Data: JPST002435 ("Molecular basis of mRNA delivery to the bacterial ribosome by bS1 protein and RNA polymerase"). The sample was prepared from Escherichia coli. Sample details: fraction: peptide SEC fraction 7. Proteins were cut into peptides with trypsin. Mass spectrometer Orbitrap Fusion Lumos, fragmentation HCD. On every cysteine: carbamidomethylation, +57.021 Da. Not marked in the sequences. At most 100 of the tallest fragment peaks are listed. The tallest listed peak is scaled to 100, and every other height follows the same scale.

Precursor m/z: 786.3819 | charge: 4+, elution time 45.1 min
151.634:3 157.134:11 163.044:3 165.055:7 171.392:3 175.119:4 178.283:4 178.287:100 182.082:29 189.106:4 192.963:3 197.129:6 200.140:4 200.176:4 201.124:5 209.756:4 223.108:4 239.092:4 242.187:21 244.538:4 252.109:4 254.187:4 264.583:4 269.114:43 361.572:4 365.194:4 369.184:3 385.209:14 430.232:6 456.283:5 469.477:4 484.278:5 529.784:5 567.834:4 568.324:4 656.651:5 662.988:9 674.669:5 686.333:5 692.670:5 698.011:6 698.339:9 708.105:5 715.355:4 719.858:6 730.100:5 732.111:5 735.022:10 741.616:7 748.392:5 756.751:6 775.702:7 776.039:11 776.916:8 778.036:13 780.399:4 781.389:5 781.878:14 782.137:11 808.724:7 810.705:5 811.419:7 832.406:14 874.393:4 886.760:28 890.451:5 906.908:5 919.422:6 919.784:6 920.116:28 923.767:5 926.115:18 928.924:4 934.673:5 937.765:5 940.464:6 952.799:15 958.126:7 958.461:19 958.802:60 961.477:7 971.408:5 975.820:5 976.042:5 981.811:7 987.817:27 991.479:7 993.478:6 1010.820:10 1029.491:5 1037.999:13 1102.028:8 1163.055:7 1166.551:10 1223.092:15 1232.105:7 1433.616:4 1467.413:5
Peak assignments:
182.082: y1 +Y
269.114: y2 +S
698.339: y6
811.419: y7 +I
940.464: y8 +E
252.109: b2 +HN
365.194: b3 +L
1037.999: b20^2+
1102.028: b21^2+ +Q
735.022: b21^3+
1166.551: b22^2+ +E
778.036: b22^3+
1223.092: b23^2+ +I
958.802: b27^3+
987.817: b28^3+ +S
1163.055: y22-H2O^2+
993.478: b19-H2O^2+
1029.491: b20-NH3^2+
781.878: parent-H2O^4+
430.232: int KDSV
Match: HNLPHNSLNFVFHGGSGSTAQEIKDSVSY
Assignment confidence: 90%
Mods: none
Precursor mass error: +2.6 ppm
Matched intensity: 32%
Cleavages seen: 8 of 28
Protein match: Fructose-bisphosphate aldolase class 2 (fbaA, P0AB72)
Protein positions: 253-281
Organism: Escherichia coli
Precursor neutral mass: 3141.498 Da